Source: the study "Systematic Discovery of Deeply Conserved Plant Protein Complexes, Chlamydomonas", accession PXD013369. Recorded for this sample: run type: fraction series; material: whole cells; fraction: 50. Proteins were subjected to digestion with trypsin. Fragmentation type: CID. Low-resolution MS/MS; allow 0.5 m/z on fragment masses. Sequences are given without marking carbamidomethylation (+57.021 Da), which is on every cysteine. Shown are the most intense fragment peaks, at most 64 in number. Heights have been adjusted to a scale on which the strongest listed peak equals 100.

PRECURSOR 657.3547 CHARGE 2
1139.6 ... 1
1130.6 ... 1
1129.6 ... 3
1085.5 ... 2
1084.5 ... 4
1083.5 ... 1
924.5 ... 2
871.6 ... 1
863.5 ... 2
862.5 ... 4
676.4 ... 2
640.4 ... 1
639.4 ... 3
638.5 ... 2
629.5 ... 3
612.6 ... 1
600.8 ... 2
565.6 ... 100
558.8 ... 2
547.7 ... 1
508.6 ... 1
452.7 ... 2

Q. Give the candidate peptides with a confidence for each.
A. LAPGLWEQIMR
Conf.: very strong

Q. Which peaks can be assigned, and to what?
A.
862.5,y6
1129.6,y9
565.6,y9^2+
1139.6,b10
863.5,y6 13C
1130.6,y9 13C

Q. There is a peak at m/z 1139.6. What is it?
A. The ion at m/z 1139.6 is b10, corresponding to the first 10 residues (LAPGLWEQIM), charge 1+.

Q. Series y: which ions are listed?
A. y6 and y9.

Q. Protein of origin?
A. Ribosomal RNA-processing protein 42 (CHLRE_03g188200v5, A0A2K3DY78), residues 270 to 280.

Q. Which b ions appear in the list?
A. b10.